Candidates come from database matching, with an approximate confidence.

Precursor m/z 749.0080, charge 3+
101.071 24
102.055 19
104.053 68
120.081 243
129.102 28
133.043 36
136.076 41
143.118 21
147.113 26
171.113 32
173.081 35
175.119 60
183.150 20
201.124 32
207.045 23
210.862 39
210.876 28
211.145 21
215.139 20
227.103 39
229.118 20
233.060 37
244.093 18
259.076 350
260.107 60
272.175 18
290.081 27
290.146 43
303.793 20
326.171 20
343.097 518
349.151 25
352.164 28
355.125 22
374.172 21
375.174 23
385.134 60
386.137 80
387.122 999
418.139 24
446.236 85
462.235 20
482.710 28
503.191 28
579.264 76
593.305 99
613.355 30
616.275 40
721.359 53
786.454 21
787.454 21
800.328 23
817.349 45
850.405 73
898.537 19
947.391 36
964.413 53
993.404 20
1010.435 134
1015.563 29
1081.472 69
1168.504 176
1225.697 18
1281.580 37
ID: MQENISNFLSAC(+57.02)EQFGVDR
Reliability: very high, 99%
Mods: carbamidomethylation on C12 | Molecular formula: C94H145N27O33S2 | Calculated mass: 2243.9940 Da | Backbone bonds with an ion: 14 of 18 | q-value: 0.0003 | Specificity: one end was not made by the enzyme
Fragment annotation: imm. Q 101.071, imm. E 102.055, imm. M 104.053, imm. F 120.081, imm. C(cam) 133.043, y1 175.119, b2 260.107, y2 290.146, int(SNF) 349.151, int(C(+57.02)EQ) 418.139, y4 446.236, int(ISNF) 462.235, b4 503.191, y5 593.305, b5 616.275, y6 721.359, b7-17 800.328, b7 817.349, y7 850.405, b8-17 947.391, b8 964.413, y8-17 993.404, y8 1010.435, y9 1081.472, y10 1168.504, y11 1281.580

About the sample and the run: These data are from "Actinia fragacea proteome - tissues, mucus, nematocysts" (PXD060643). The sample originates from Actinia fragacea. Conditions of this sample: extract: SDT buffer protein extract, trypsin digest. Digestion was done with trypsin. Run on Q Exactive HF, fragmented with HCD.